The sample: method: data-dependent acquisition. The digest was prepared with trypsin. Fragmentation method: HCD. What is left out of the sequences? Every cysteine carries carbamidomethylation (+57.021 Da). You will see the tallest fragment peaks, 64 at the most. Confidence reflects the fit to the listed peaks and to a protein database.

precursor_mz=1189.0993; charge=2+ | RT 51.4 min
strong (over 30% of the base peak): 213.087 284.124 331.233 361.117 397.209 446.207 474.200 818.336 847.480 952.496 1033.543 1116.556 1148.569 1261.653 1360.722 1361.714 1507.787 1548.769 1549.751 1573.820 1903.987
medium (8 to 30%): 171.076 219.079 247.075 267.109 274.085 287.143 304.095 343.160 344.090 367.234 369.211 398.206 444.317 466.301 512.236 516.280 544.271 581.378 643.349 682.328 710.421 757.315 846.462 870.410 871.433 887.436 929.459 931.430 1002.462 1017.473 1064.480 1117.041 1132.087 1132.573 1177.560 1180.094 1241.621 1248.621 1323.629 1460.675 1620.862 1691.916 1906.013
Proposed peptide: DMGGLPDALFVIDADHEHIAIK (very strong)
Theoretical neutral mass: 2376.1784 Da
Explained intensity: 67%
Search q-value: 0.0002
Order not shown by the fragments: D1-M2, P6-D7, A14-D15, A20-K22
Peak assignments: 331.23 -> y3 +AIK | 444.32 -> y4 +I | 581.38 -> y5 +H | 710.42 -> y6 +E | 847.48 -> y7 +H | 1033.54 -> y9 +AD | 1148.57 -> y10 +D | 1261.65 -> y11 +I | 1360.72 -> y12 +V | 1507.79 -> y13 +F | 1620.86 -> y14 +L | 1691.92 -> y15 +A | 846.46 -> y15++ | 1903.99 -> y17 +PD | 952.50 -> y17++ | 247.08 -> b2 +DM | 304.10 -> b3 +G | 361.12 -> b4 +G | 474.20 -> b5 +L | 757.32 -> b8 +PDA | 870.41 -> b9 +L | 1017.47 -> b10 +F | 1116.56 -> b11 +V | 219.08 -> a2 | 446.21 -> a5 | 1180.09 -> parent-H2O++ | 213.09 -> internal PD | 267.11 -> internal HE | 284.12 -> internal PDA | 397.21 -> internal LPDA | 643.35 -> internal PDALFV | 1361.71 -> y12 M+1